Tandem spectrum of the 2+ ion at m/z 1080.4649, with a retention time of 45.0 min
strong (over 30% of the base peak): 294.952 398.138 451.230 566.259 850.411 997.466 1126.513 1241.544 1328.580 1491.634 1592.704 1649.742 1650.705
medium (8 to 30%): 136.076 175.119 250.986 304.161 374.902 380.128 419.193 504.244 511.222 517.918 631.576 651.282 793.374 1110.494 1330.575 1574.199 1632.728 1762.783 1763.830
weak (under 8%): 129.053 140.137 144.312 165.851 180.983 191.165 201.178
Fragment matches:
175.119: y1+
304.161: y2+
451.230: y3+
566.259: y4+
793.374: y6+
850.411: y7+
997.466: y8+
1126.513: y9+
1241.544: y10+
1328.580: y11+
1491.634: y12+
1592.704: y13+
1762.783: y15+
398.138: b3+
511.222: b4+
380.128: b3-H2O+
504.244: b5-CH4SO+
651.282: b6-H2O+
419.193: int M[Oxidation]LGT
136.076: Imm-Y
Call: YSM[Oxidation]LGTYSDEFGNLDFER
Conf.: confident, 99%
Modified residues: oxidation on M3
Molecular formula: C95H134N22O34S
Monoisotopic mass: 2158.9154 Da
Mass error: -0.0 ppm
Intensity explained: 64%
Cleavages seen: 14 of 17
From protein: DNA helicase MCM8 (MCM8, Q9UJA3)
Order taken from the database: Y1-M3, N13-L14

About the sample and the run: The biological material was derived from Homo sapiens. For digestion, trypsin was used. Which fragmentation method? HCD.